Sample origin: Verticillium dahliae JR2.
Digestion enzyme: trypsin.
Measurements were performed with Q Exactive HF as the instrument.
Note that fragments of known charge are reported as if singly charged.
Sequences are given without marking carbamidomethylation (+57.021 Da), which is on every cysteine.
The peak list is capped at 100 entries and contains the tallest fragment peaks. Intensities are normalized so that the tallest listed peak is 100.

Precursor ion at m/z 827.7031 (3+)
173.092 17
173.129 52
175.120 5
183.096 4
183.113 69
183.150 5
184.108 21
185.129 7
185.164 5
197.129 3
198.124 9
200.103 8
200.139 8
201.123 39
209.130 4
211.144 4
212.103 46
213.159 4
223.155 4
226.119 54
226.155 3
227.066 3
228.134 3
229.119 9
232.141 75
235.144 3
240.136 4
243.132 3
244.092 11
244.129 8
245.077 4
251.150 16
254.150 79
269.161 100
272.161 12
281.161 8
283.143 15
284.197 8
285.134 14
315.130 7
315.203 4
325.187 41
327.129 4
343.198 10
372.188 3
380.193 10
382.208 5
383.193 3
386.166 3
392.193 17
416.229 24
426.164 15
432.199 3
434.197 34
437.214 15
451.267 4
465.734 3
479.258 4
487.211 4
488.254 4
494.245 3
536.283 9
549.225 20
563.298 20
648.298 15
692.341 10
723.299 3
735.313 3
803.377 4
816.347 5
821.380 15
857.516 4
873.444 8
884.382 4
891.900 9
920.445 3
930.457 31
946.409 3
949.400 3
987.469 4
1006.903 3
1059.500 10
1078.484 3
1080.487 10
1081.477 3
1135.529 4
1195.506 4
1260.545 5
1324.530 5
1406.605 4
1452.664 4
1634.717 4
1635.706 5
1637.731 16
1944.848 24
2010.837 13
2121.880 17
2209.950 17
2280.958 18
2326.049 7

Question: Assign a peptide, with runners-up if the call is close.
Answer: VTAAQDEEGGAKEDCVEEFFHL [confident, 99%]

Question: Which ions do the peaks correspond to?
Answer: 269.161 = y(2), 416.229 = y(3), 563.298 = y(4), 692.341 = y(5), 821.380 = y(6), 920.445 = y(7), 1080.487 = y(8), 1195.506 = y(9), 1452.664 = y(11), 1637.731 = y(14), 2010.837 = y(17), 2209.950 = y(19), 2280.958 = y(20), 201.123 = b(2), 272.161 = b(3), 343.198 = b(4), 251.150 = y(2)-H2O, 803.377 = y(6)-H2O, 2121.880 = y(18)-NH3, 183.113 = b(2)-H2O, 254.150 = b(3)-H2O, 325.187 = b(4)-H2O, 173.129 = a(2), 315.203 = a(4), 173.092 = int. TA, 200.103 = int. AQ, 200.139 = int. AK, 226.119 = int. TAA-H2O, 227.066 = int. DE-H2O, 229.119 = int. VE, 244.092 = int. QD, 244.129 = int. TAA, 245.077 = int. DE, 285.134 = int. FH, 315.130 = int. AQD, 372.188 = int. TAAQ, 386.166 = int. AAQD

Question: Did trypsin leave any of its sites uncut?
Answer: 1: after K12.

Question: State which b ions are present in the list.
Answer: b2, b3 and b4.

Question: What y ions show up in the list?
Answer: y2, y3, y4, y5, y6, y7, y8, y9, y11, y14, y17, y19 and y20.